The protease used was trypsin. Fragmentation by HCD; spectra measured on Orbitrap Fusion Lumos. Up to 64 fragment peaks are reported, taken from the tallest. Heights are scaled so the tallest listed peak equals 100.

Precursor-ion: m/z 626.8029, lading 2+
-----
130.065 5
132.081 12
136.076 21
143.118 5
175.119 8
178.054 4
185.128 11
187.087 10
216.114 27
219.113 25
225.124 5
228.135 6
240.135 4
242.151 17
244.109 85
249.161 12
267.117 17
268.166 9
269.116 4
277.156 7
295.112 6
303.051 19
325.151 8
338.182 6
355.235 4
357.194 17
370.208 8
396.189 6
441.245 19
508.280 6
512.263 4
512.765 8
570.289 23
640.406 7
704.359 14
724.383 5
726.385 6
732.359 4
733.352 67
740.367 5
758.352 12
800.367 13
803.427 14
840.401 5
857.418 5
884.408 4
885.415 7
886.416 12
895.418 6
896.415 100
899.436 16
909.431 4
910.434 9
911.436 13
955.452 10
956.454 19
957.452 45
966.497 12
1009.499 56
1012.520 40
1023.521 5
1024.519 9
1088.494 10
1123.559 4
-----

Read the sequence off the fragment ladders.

For precursor m/z 626.8029 and charge 2+: neutral mass 1251.591 Da.

The y series is read from the C-terminus and starts from water plus a proton (19.018):
y1 185.128: +166.110 = R(+10.01)
y3 370.208: +185.080 = a gap, perhaps A + N, or G + Q
y4 441.245: +71.037 = A
y5 570.289: +129.044 = E
y6 733.352: +163.063 = Y
y7 896.415: +163.063 = Y
y8 1009.499: +113.084 = L/I
Spacing between the final y ion and MH+: 243.10 = a gap, perhaps D + Q, or E + N, or G + W

b ladder, read from the N-terminal end, beginning with a proton (1.007):
b2 244.109: +243.102 = a gap, perhaps D + Q, or E + N, or G + W
b3 357.194: +113.085 = L/I

Combined: (243.102 Da)LYYEA(185.080 Da)R(+10.01). These steps give only the mass of each gap. L stands for leucine or isoleucine, which have the same mass.

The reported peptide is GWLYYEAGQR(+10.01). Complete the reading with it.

243.102 = GW (calculated 243.101)
185.080 = GQ (calculated 185.080)
The peptide's calculated mass is 1251.591 Da.

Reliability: 98%
Fragment assignments: 896.415 -> y7, 244.109 -> b2, 733.352 -> y6, 1009.499 -> y8, 216.114 -> a2, 570.289 -> y5, 136.076 -> Y immonium, 441.245 -> y4, 357.194 -> b3, 249.161 -> internal LY-CO, 185.128 -> y1, 370.208 -> y3, 277.156 -> internal LY